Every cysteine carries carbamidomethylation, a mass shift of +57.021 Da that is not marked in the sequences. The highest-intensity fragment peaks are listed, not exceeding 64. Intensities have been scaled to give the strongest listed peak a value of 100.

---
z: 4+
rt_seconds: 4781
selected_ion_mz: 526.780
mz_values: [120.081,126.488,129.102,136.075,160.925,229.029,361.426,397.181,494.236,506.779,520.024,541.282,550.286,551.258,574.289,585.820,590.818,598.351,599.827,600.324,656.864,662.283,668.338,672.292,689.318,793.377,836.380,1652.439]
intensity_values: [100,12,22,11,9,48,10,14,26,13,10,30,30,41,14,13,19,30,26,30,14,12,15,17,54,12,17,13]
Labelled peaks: 397.181 = y4; 494.236 = y5; 506.779 = b9(2+); 541.282 = b10-H2O(2+); 550.286 = b10(2+); 551.258 = y6; 590.818 = b11-H2O(2+); 599.827 = b11(2+); 600.324 = b11(2+) M+1; 662.283 = y7-H2O; 793.377 = y8
ID: KN[Deamidated]SDRTPLVSVLLEGPPHSG [80%]

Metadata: This one is from Homo sapiens. Cleaved with Lys-N. Acquisition: HCD on Orbitrap Eclipse.